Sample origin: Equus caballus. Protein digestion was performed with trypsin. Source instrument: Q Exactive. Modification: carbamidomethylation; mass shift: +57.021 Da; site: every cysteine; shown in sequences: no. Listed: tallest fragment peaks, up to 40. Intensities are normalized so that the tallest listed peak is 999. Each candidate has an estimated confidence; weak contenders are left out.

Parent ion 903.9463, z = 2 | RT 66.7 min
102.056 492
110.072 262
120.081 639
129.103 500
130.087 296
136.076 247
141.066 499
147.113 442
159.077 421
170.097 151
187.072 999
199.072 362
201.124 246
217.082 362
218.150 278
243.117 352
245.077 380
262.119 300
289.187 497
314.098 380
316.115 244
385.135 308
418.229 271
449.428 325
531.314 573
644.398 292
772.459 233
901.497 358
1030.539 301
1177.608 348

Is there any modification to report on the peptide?
No modification to report.

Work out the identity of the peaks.
mz,ion
147.113,y1 +K
218.150,y2 +A
289.187,y3 +A
418.229,y4 +E
531.314,y5 +L
644.398,y6 +I
772.459,y7 +Q
901.497,y8 +E
1030.539,y9 +E
1177.608,y10 +F
187.072,b2 +AD
316.115,b3 +E
129.103,y1-H2O
130.087,y1-NH3
201.124,y2-NH3
385.135,b4-H2O
159.077,a2
199.072,internal-ES-H2O
217.082,internal-ES
245.077,internal-DE
262.119,internal-NF
102.056,immonium E
120.081,immonium F

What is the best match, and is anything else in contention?
ADESLNFEEQILEAAK
Confidence in the match: high
Could also be: nothing close